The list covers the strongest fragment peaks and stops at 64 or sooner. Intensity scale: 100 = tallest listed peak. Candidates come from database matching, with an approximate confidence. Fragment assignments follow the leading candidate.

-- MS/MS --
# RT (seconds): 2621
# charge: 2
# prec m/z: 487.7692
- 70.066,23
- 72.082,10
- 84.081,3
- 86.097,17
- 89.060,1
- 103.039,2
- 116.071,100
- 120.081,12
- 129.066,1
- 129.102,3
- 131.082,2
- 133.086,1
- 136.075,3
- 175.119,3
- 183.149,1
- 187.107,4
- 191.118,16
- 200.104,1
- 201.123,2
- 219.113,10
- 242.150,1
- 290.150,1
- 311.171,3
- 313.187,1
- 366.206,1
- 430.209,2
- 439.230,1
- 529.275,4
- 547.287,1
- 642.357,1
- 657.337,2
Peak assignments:
m/z 70.07: imm(P)
m/z 72.08: imm(V)
m/z 86.10: imm(L/I)
m/z 116.07: y1
m/z 120.08: imm(F)
m/z 129.07: int(AG)
m/z 187.11: y2
m/z 191.12: a2
m/z 200.10: int(AGA)
m/z 201.12: int(TV)
m/z 219.11: b2
m/z 242.15: int(IAG)
m/z 290.15: b3
m/z 313.19: int(IAGA)
m/z 430.21: b5-H2O
m/z 529.28: b6-H2O
m/z 547.29: b6
m/z 642.36: b7-H2O
Call: AFAGTVIAGAP
Probability: 99%
Chemical formula: C45H71N11O13
Theoretical neutral mass: 973.5233 Da
Share of listed intensity explained: 88%
Precursor neutral mass: 973.524 Da
Termini: one end was not made by the enzyme
Residues whose order the peaks leave open: A1-F2, G4-V6, I7-G9

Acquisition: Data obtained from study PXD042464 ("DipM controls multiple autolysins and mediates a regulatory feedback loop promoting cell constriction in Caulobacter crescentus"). Sample source (organism): Caulobacter vibrioides. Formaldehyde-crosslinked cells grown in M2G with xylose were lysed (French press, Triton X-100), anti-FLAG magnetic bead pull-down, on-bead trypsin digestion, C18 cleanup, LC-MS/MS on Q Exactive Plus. The sample: strain: NA1000 derivative; material: cells; extract: anti-FLAG co-immunoprecipitation after formaldehyde crosslinking. Proteins were digested with trypsin. The fragmentation method was HCD, and the measurements were made on Q Exactive Plus.